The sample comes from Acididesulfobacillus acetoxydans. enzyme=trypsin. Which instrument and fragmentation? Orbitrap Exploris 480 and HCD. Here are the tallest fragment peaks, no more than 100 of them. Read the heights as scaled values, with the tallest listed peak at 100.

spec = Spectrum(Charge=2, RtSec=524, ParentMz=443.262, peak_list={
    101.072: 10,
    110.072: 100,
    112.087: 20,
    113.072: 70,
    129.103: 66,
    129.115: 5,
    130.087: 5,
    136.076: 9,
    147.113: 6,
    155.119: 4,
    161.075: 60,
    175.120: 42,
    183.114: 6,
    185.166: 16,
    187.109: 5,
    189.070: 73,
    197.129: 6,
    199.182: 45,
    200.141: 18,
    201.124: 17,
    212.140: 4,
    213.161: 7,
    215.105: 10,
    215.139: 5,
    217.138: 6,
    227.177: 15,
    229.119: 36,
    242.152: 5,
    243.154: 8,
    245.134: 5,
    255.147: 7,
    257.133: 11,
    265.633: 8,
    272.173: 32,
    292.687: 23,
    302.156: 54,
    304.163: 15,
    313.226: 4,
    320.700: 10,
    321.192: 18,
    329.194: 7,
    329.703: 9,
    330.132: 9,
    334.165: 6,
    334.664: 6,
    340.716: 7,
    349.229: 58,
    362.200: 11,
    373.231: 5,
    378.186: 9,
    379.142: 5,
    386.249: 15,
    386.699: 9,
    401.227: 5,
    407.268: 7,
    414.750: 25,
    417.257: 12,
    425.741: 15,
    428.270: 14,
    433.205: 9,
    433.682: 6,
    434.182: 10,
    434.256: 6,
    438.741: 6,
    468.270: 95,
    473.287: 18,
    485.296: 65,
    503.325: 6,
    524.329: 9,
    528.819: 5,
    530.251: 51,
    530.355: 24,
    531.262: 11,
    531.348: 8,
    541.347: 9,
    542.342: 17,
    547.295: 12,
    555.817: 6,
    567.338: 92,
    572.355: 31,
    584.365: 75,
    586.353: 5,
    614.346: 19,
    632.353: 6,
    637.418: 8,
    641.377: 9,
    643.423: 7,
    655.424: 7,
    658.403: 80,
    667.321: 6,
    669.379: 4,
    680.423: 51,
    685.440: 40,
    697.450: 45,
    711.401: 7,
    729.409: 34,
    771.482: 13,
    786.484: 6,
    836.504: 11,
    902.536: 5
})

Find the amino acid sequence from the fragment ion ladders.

Precursor neutral mass is 884.509 Da (m/z 443.262, charge state 2+).

y series, read from the C-terminus, beginning at water plus a proton (19.018):
y1 175.120: +156.102 = R
y2 272.173: +97.053 = P
y3 428.270: +156.097 = R
y4 485.296: +57.026 = G
y5 584.365: +99.069 = V
y6 697.450: +113.085 = L/I
Gap from the last y ion to MH+: 188.07 = a gap (could be G + M, or S + T, in either order)

We read the b series from the N-terminus, starting from a proton (1.007):
b2 189.070: +188.063 = a gap (could be G + M, or S + T, in either order)
b3 302.156: +113.086 = L/I
b4 401.227: +99.071 = V
b6 614.346: +213.119 = a gap (could be G + R, or N + V, in either order)
b7 711.401: +97.055 = P
Gap from the last b ion to MH+ - H2O: 156.11 = R

Sequence with mass gaps: [188.063 Da]LVGRPR. L stands for leucine or isoleucine, which have the same mass.

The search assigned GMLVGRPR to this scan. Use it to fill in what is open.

GM weighs 188.062, for the gap of 188.063.
Peptide mass: 884.501 Da (calculated).

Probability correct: 0.99
Explained peaks: R-17 immonium (112.087) | R immonium (129.115) | a(2) (161.075) | y(1) (175.120) | internal LV-28 (185.166) | b(2) (189.070) | internal LV (213.161) | internal ML-28 (217.138) | y(4)^2 (243.154) | internal ML (245.134) | y(2)-17 (255.147) | y(2) (272.173) | y(5)^2 (292.687) | b(3) (302.156) | y(6)-17^2 (340.716) | y(6)^2 (349.229) | a(4) (373.231) | b(4) (401.227) | y(7)^2 (414.750) | y(3) (428.270) | parent-18^2 (434.256) | y(4)-17 (468.270) | y(4) (485.296) | y(5)-17 (567.338) | y(5) (584.365) | a(6) (586.353) | b(6) (614.346) | y(6)-17 (680.423) | y(6) (697.450) | b(7) (711.401)